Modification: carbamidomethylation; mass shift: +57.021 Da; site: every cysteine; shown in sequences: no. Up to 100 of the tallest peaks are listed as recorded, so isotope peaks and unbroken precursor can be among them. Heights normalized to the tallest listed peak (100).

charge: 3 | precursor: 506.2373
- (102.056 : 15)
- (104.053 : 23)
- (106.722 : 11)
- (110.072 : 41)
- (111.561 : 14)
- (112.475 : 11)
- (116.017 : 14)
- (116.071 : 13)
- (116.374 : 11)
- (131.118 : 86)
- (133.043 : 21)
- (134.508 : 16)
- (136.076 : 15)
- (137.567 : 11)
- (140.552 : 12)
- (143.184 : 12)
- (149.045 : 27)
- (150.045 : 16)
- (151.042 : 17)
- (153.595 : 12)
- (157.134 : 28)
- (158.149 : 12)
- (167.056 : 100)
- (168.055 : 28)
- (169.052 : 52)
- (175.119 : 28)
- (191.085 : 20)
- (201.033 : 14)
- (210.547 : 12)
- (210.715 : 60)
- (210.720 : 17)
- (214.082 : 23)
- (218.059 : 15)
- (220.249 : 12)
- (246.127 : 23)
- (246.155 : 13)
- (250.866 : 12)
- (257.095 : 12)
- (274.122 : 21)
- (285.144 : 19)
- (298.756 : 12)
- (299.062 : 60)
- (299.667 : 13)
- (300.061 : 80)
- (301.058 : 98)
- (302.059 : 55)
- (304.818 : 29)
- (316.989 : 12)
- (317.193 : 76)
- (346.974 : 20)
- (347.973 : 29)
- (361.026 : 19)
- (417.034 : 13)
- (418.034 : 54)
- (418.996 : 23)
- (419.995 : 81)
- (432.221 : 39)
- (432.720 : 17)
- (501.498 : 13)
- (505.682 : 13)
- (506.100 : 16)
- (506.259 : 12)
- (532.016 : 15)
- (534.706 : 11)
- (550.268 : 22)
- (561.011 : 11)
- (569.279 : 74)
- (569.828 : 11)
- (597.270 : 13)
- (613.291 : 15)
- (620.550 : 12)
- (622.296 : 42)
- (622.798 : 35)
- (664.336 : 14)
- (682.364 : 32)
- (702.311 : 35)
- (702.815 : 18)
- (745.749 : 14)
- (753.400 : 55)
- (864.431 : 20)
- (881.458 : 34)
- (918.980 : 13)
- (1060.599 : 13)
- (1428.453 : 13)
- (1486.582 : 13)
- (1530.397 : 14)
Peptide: LCGSSMQALHDAAR
Reliability: confident, 99%
Alternative assignments: none found
Mods: only the fixed ones
Elemental formula: C60H101N21O21S2
Calculated mass: 1515.6922 Da
Mass error: -1.4 ppm
Bond coverage: 11 of 13
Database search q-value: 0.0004
Source protein: 3-ketoacyl-CoA thiolase (fadA, Q8X8J4)
Species: Escherichia coli
Ion assignments:
175.119: y1 +R
246.155: y2 +A
317.193: y3 +A
432.221: y4 +D
569.279: y5 +H
285.144: y5^2+
682.364: y6 +L
753.400: y7 +A
881.458: y8 +Q
550.268: y10^2+ +SM
622.296: y12^2+ +GS
702.311: y13^2+ +C
274.122: b2 +LC
864.431: y8-NH3
613.291: y12-H2O^2+
246.127: a2
104.053: imm M
110.072: imm H
133.043: imm C(cam)
622.798: y12^2+ iso1
702.815: y13^2+ iso1

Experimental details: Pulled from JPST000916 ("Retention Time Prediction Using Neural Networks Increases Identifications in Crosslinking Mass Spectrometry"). Sample organism: Escherichia coli. Sample conditions: strain: K-12 BW25113; material: cell lysate (soluble high molecular weight proteome); treatment: crosslinked with disuccinimidyl suberate; extract: SEC fractions pooled, SCX and hSAX fractionation; fraction: SCX 18, hSAX 10. enzyme=trypsin. The instrument in this experiment was Q Exactive.